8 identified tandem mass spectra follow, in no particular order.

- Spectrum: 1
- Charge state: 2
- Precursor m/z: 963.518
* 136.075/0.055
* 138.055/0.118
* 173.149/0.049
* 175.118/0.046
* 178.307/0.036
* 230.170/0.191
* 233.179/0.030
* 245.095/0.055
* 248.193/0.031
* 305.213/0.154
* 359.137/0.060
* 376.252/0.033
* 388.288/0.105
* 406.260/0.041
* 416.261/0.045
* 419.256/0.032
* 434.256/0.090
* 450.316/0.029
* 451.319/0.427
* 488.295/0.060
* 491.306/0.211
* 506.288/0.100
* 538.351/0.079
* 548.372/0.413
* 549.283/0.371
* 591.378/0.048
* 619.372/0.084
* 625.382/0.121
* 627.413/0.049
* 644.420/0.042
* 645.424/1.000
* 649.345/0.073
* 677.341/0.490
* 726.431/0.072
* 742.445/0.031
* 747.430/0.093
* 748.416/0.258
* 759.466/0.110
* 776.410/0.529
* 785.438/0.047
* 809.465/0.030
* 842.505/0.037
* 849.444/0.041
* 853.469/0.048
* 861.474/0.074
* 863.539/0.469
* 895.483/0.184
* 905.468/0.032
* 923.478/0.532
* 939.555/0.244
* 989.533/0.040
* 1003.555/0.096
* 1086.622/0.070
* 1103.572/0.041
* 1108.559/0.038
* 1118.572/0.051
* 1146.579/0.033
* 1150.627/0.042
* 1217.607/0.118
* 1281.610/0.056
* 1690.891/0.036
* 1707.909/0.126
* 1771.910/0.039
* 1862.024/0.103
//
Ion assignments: 451.319 y1; 548.372 y2; 645.424 y3; 759.466 y4; 1003.555 y6; 1150.627 y7; 434.256 b1; 549.283 b2; 677.341 b3; 776.410 b4; 923.478 b5; 1281.610 b8; 627.413 y3-H2O; 742.445 y4-NH3; 842.505 y5-CH4SO; 939.555 y6-CH4SO; 1086.622 y7-CH4SO; 905.468 b5-H2O; 1103.572 b7-CH4SO; 1217.607 b8-CH4SO; 406.260 a1; 649.345 a3; 748.416 a4; 895.483 a5; 245.095 PM[+15.9949] internal; 359.137 PM[+15.9949]N internal; 305.213 intact tag
Suggested sequence: [+304.2071]-EDQVFPM[+15.9949]NPPK[+304.2071] [0.99]

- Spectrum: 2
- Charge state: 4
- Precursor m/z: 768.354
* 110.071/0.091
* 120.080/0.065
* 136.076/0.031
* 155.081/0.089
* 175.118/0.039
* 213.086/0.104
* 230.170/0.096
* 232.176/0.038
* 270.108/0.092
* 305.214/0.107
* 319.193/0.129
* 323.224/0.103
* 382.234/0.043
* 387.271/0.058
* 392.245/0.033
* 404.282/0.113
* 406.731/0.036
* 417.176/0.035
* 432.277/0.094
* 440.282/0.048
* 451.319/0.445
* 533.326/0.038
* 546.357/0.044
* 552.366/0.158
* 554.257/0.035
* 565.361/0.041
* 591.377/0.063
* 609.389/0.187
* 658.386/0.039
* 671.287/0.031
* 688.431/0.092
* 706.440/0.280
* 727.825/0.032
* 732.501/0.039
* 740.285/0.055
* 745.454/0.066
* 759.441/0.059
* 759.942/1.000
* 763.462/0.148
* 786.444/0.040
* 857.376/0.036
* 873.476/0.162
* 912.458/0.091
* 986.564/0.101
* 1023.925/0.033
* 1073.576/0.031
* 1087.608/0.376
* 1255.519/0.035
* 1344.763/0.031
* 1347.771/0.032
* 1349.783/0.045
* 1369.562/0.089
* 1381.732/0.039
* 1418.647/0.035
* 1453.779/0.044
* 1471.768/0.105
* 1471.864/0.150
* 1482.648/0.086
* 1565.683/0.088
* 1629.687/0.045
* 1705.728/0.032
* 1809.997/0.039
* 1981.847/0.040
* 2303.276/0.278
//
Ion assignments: 451.319 y1; 552.366 y2; 609.389 y3; 706.440 y4; 763.462 y5; 382.234 y5²⁺; 912.458 y6; 1255.519 b8; 1369.562 b9; 1482.648 b10; 1629.687 b11; 591.377 y3-H2O; 688.431 y4-H2O; 745.454 y5-H2O; 1418.647 b10-CH4SO; 1565.683 b11-CH4SO; 1981.847 b15-CH4SO; 392.245 a1; 270.108 GPD internal; 417.176 FGPD internal; 110.071 imm(H); 120.080 imm(F); 136.076 imm(Y); 305.214 intact tag
Suggested sequence: [+304.2071]-DM[+15.9949]HGDSEYNIM[+15.9949]FGPDIC[+45.9877]GPGTK[+304.2071] [0.90]

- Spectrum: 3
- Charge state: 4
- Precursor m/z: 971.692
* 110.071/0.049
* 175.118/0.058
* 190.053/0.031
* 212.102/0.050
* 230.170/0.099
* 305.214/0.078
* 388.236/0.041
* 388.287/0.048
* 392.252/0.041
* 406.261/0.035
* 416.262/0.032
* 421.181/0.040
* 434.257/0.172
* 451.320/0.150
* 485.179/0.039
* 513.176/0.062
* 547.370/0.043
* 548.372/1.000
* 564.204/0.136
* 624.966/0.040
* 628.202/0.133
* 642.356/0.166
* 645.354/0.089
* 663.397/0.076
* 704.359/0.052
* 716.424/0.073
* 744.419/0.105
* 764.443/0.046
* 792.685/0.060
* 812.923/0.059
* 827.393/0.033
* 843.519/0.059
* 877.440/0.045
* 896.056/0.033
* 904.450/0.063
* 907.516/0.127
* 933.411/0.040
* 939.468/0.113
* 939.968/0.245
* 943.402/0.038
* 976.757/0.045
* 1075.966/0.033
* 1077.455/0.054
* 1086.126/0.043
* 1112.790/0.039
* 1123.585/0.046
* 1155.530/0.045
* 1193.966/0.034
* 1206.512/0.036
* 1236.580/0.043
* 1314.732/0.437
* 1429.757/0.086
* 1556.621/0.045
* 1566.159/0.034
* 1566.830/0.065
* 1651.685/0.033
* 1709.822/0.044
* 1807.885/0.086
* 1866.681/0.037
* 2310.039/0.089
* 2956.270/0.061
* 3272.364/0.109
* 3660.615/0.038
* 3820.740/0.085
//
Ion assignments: 451.320 y1; 548.372 y2; 663.397 y3; 764.443 y4; 1123.585 y7; 434.257 b1; 645.354 b3; 744.419 b4; 1112.790 b25³⁺; 933.411 y13-H2O²⁺; 1807.885 b13-CH4SO; 2310.039 b17-CH4SO; 3272.364 b25-CH4SO; 406.261 a1; 716.424 a4; 305.214 intact tag
Suggested sequence: [+304.2071]-EPNVPM[+15.9949]PDRDREDEEEDEEEEETTDPK[+304.2071] [0.90]

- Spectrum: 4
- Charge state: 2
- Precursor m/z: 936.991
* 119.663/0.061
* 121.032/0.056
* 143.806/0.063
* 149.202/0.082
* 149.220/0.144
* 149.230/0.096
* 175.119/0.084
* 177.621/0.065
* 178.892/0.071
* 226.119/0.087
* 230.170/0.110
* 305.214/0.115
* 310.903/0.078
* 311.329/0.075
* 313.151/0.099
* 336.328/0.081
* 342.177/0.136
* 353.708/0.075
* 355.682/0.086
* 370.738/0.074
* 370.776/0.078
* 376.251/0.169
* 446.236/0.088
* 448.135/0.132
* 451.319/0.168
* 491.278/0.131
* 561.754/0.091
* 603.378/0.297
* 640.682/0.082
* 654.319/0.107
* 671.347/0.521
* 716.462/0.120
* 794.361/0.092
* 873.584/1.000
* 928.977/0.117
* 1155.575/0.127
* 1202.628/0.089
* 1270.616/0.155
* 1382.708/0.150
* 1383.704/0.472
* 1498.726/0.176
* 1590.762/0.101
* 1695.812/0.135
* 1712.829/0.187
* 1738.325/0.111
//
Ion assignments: 175.119 y1; 446.236 y4; 671.347 y6; 1155.575 y11; 1382.708 y13; 376.251 b1; 491.278 b2; 1202.628 b9; 342.177 y3-NH3; 654.319 y6-NH3; 313.151 PQS internal; 305.214 intact tag
Suggested sequence: [+304.2071]-ADLNQGIGEPQSPSR [0.90]

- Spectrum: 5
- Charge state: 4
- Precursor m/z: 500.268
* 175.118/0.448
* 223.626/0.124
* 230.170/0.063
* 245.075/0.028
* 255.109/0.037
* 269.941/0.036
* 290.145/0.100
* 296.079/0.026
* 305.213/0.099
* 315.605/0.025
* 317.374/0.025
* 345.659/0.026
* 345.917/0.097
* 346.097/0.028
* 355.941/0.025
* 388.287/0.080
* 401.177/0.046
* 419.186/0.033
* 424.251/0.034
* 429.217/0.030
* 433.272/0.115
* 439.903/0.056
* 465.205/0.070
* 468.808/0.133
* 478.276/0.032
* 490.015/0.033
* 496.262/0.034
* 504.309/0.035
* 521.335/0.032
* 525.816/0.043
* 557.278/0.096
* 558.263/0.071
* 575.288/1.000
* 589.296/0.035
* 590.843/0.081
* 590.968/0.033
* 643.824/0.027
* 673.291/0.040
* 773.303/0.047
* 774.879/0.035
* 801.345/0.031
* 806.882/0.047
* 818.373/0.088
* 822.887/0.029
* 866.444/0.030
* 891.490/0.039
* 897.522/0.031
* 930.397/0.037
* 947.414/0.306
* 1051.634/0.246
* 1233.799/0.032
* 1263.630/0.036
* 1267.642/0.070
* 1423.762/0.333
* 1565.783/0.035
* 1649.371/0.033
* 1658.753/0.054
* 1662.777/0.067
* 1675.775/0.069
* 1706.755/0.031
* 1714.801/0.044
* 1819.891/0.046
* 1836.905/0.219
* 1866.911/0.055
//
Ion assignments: 175.118 y1; 290.145 y2; 223.626 y3²⁺; 575.288 y4; 345.659 y5²⁺; 818.373 y6; 947.414 y7; 1565.783 y10; 433.272 b1; 504.309 b2; 468.808 b3²⁺; 1051.634 b4; 590.843 b5²⁺; 1423.762 b7; 429.217 y3-NH3; 557.278 y4-H2O; 558.263 y4-NH3; 673.291 y5-NH3; 801.345 y6-NH3; 401.177 y6-NH3²⁺; 465.205 y7-H2O²⁺; 774.879 y10-NH3²⁺; 245.075 DE internal; 305.213 intact tag
Suggested sequence: [+304.2071]-QAK[+304.2071]DEQDERDR [0.99]

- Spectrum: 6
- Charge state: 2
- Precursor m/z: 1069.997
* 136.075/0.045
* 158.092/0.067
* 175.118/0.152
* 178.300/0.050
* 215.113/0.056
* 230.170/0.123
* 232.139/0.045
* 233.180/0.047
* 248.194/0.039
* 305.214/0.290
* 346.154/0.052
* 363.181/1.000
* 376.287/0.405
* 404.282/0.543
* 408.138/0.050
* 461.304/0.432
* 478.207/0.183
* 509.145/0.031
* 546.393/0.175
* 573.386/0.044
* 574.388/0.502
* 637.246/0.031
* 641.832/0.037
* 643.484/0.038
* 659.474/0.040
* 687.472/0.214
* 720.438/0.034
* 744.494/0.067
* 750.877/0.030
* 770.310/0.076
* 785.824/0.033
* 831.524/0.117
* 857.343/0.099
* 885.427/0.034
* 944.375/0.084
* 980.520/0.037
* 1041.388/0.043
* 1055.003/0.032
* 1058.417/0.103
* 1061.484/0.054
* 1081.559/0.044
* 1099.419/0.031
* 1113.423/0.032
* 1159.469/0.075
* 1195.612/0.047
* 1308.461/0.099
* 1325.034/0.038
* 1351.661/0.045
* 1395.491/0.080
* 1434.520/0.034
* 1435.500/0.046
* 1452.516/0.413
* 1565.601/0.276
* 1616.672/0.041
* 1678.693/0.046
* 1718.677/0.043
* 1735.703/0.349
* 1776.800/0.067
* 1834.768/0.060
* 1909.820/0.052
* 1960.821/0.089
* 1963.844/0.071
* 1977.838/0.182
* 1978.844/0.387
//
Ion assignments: 175.118 y1; 232.139 y2; 363.181 y3; 478.207 y4; 770.310 y6; 857.343 y7; 944.375 y8; 1058.417 y9; 1159.469 y10; 1308.461 y11; 1395.491 y12; 1452.516 y13; 1565.601 y14; 1678.693 y15; 1735.703 y16; 404.282 b1; 461.304 b2; 574.388 b3; 687.472 b4; 744.494 b5; 831.524 b6; 980.520 b7; 1081.559 b8; 1195.612 b9; 1776.800 b14; 158.092 y1-NH3; 215.113 y2-NH3; 346.154 y3-NH3; 1041.388 y9-NH3; 1435.500 y13-NH3; 1718.677 y16-NH3; 1351.661 b11-H2O; 376.287 a1; 546.393 a3; 659.474 a4; 1061.484 p-NH3²⁺; 408.138 YED internal; 136.075 imm(Y); 305.214 intact tag
Suggested sequence: [+304.2071]-VGLIGSC[+45.9877]TNSSYEDMGR [0.90]

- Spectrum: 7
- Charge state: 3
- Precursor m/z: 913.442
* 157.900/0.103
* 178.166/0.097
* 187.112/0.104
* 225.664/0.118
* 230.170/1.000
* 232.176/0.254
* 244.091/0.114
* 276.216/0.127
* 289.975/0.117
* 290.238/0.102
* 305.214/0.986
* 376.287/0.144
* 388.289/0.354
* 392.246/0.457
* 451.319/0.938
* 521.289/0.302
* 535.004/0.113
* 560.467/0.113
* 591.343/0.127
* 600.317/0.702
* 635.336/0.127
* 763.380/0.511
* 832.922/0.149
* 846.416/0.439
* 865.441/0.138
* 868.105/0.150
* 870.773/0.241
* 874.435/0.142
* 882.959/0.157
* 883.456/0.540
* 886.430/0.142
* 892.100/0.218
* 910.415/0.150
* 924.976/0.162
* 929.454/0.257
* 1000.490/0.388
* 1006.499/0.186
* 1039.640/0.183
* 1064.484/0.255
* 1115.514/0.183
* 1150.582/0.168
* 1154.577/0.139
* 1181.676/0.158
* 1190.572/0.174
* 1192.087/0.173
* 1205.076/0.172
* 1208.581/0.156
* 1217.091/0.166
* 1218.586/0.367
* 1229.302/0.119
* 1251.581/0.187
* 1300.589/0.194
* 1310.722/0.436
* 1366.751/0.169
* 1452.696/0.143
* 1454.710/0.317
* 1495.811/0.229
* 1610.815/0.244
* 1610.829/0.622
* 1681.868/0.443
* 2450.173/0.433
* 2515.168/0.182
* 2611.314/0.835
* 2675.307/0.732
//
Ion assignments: 451.319 y1; 600.317 y2; 763.380 y3; 910.415 y4; 392.246 b1; 521.289 b2; 635.336 b3; 1181.676 b5; 591.343 b5²⁺; 1310.722 b6; 1495.811 b8; 1610.829 b9; 1681.868 b10; 846.416 y4-CH4SO; 1064.484 y6-CH4SO; 832.922 b10-NH3²⁺; 305.214 intact tag
Suggested sequence: [+304.2071]-SENK[+304.2071]NEGQDAM[+15.9949]M[+15.9949]YC[+45.9877]K[+304.2071] [0.90]

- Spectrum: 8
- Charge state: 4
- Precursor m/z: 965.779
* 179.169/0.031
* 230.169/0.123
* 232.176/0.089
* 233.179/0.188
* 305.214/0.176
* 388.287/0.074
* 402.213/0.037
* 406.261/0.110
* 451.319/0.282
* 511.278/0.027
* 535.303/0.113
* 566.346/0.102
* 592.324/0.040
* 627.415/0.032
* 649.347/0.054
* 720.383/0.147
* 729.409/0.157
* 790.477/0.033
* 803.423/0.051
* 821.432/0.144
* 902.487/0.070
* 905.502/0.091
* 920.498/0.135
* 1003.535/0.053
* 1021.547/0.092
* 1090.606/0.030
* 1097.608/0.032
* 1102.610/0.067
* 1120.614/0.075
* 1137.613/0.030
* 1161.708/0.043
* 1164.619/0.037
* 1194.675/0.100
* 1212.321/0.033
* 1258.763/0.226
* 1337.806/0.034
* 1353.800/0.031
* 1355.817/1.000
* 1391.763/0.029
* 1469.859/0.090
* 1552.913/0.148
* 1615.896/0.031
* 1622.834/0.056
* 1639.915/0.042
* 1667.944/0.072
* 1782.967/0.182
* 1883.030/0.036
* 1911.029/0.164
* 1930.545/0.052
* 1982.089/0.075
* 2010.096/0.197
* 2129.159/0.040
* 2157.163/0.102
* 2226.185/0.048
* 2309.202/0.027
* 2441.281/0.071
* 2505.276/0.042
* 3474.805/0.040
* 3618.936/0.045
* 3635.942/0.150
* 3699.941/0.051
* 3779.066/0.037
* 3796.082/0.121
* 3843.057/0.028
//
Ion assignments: 451.319 y1; 566.346 y2; 729.409 y3; 1161.708 y4; 1258.763 y5; 1355.817 y6; 1469.859 y7; 406.261 b1; 535.303 b2; 592.324 b3; 649.347 b4; 720.383 b5; 821.432 b6; 920.498 b7; 1021.547 b8; 1120.614 b9; 1552.913 b10; 1667.944 b11; 1782.967 b12; 1911.029 b13; 2010.096 b14; 2157.163 b15; 2505.276 b18; 1337.806 y6-H2O; 803.423 b6-H2O; 902.487 b7-H2O; 1003.535 b8-H2O; 1102.610 b9-H2O; 2226.185 b16-H2O; 2441.281 b18-CH4SO; 1883.030 a13; 1982.089 a14; 2129.159 a15; 1930.545 p²⁺; 627.415 PPK[+304.2071] internal; 790.477 PPK[+304.2071]Y internal; 905.502 PPK[+304.2071]YD internal; 305.214 intact tag
Suggested sequence: [+304.2071]-TEGGATVTVK[+304.2071]DDQVFSM[+15.9949]NPPK[+304.2071]YDK[+304.2071] [0.99]

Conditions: Sample source (organism): Mus musculus. The peptides come from proteins digested with trypsin. The instrument used was Orbitrap Fusion Lumos.